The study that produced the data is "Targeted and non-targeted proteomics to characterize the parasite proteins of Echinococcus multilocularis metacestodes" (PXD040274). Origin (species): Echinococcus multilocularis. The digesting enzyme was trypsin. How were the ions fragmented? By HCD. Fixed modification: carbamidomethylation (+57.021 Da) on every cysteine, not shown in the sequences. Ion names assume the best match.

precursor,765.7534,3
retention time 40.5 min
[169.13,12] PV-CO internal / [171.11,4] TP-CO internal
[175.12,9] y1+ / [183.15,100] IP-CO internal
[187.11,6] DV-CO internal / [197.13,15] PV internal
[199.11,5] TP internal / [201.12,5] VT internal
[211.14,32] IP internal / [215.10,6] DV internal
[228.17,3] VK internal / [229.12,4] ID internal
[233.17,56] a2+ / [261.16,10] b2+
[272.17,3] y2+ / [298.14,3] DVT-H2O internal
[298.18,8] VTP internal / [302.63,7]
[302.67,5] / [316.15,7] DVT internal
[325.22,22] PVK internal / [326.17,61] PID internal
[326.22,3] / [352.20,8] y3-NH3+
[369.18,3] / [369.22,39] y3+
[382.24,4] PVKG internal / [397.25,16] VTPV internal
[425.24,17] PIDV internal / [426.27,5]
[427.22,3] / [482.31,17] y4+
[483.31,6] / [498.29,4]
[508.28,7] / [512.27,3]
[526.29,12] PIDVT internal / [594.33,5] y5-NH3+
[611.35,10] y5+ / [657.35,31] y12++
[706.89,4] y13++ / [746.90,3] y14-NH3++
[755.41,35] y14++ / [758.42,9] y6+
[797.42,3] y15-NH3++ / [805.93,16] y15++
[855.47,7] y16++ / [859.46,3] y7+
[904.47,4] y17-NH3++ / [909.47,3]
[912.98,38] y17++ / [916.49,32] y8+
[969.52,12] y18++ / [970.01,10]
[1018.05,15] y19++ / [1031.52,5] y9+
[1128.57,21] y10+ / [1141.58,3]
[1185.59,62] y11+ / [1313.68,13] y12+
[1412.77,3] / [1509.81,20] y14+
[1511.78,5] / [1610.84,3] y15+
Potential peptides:
- FIPIDVTPVKGPDGTFELPPR, probability 0.99
Formula: C108H167N25O30; Monoisotopic mass: 2294.2311 Da; Mass error: +3.2 ppm; Explained intensity: 92%; Cleavages seen: 19 of 20; From protein: Isocitrate dehydrogenase [NAD] subunit, mitochondrial (EmuJ_000344100, A0A068XZT3); Neutral mass: 2294.238 Da; Order not shown by the fragments: F1-I2